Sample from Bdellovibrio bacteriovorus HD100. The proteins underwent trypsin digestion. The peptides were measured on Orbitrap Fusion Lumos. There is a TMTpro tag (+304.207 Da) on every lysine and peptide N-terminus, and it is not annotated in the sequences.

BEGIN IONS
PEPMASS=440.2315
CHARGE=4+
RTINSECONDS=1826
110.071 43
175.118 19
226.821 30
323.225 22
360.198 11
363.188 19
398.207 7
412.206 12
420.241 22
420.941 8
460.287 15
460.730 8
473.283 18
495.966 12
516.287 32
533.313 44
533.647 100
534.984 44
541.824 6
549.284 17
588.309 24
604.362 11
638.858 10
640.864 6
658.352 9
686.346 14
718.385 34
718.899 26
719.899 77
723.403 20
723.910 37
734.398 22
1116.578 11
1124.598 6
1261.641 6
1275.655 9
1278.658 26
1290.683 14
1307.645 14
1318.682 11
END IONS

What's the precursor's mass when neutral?
With 1.00728 as the proton mass, (m/z − 1.00728) × 4 = 1756.897 Da.

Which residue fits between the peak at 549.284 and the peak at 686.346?
With a residue mass of 137.059, histidine (H) matches the gap of 137.062.

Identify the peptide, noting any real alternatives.
DEHHPLHDLNAR
Estimated probability: 99%

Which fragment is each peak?
y1 (175.12) | y3 (360.20) | y4 (473.28) | y5 (588.31) | y6^2 (363.19) | b1 (420.24) | b2 (549.28) | b3 (686.35) | b4^2 (412.21) | b5^2 (460.73) | a3 (658.35) | immonium H (110.07)

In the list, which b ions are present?
b1, b2, b3, b4 and b5.

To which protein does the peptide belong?
NADH dehydrogenase I chain M (nuoM, Q6MGN7), residues 447 to 458.

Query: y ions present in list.
y1, y3, y4, y5 and y6.